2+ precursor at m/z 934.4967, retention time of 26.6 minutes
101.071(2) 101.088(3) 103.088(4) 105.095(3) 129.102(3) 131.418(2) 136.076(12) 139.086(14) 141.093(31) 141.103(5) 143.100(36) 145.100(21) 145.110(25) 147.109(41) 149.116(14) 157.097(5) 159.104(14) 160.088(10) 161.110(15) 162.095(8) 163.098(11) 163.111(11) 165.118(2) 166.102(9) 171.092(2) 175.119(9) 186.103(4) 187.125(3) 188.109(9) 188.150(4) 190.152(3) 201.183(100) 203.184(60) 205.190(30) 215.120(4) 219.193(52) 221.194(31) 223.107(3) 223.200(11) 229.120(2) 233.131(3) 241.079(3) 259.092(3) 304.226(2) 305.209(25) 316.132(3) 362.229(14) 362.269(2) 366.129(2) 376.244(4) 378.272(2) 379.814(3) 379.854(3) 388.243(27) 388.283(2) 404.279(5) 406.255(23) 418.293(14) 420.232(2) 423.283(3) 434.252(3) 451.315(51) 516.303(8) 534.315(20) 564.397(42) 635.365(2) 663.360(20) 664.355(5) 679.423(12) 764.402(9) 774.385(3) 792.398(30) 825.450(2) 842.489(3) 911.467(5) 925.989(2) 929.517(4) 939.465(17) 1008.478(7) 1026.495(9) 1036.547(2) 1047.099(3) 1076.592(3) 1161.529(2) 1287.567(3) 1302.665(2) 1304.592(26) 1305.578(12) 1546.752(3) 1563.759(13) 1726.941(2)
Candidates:
1. [+304.2054]-TQEEFSYDLK[+304.2054] (0.99)
Elemental formula: C70[13C]14H130N18[15N]2O27
Calculated monoisotopic mass: 1866.9825 Da
Precursor error: -1.9 ppm
Protein: Polysaccharide export ABC-transporter ATP-binding subunit (MAE_42490, B0JSB3)
Species: Microcystis aeruginosa
Order taken from the database: none
Interpreted peaks: 101.07 (imm Q); 136.08 (imm Y); 305.21 (intact tag); 366.13 (SYD internal); 406.26 (b1); 451.32 (y1); 516.30 (b2-H2O); 534.32 (b2); 564.40 (y2); 635.37 (a3); 663.36 (b3); 679.42 (y3); 764.40 (a4); 774.39 (b4-H2O); 792.40 (b4); 842.49 (y4); 911.47 (a5); 929.52 (y5); 939.47 (b5); 1008.48 (b6-H2O); 1026.50 (b6); 1076.59 (y6); 1287.57 (b8-NH3); 1304.59 (b8)

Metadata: Species sampled: Microcystis aeruginosa. Recorded for this sample: strain: FACHB-905; material: cells; medium: BG-11 with varied phosphorus; time: 7 days; mixed conditions: phosphorus 5.4 mg/L (2 replicates), 0.054 mg/L (3 replicates), 0 mg/L (3 replicates); fraction: SCX fraction 7. Digest: trypsin. The instrument was Q Exactive HF, and the fragmentation method was HCD.